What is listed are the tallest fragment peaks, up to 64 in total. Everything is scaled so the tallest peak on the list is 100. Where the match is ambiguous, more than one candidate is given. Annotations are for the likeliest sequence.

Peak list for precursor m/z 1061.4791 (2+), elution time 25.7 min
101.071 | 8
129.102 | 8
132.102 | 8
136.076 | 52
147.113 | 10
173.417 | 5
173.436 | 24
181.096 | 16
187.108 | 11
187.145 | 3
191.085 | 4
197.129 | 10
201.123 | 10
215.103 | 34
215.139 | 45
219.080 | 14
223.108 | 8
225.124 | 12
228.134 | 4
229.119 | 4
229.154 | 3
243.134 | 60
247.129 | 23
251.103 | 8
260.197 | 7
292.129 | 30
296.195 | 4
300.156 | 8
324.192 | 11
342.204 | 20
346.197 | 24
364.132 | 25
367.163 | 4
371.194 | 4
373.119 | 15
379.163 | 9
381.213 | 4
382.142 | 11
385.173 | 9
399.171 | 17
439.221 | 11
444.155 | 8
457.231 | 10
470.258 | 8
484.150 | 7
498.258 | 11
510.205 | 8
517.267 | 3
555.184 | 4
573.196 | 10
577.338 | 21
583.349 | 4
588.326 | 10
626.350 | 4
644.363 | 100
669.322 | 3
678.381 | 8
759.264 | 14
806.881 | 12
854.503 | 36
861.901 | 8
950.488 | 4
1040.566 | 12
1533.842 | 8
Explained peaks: 147.113 y1 +K, 260.197 y2 +L, 644.363 y6, 854.503 y8 +PL, 1040.566 y10 +GE, 806.881 y15(2+), 219.080 b2 +MS, 382.142 b3 +Y, 510.205 b4 +Q, 129.102 y1-18, 626.350 y6-18, 669.322 y13-18(2+), 861.901 y16-18(2+), 364.132 b3-18, 191.085 a2, 373.119 internal PC(cam)D, 379.163 internal SYQ, 385.173 internal PGTE, 444.155 internal PC(cam)DA, 498.258 internal PGTEL, 573.196 internal PC(cam)DAE, 101.071 imm Q, 136.076 imm Y
Leading candidate: MSYQPC(cam)DAEGEPLPGTELK - fairly high
Modified residues: carbamidomethylation on C6
Elemental formula: C90H140N22O33S2
Intensity explained: 42%
Cleavages seen: 8 of 18
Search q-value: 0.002
Measured neutral mass: 2120.944 Da

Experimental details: In terms of species, the sample is from Arabidopsis thaliana. The proteins were cleaved with trypsin. MS instrument: Q Exactive | fragmentation: HCD.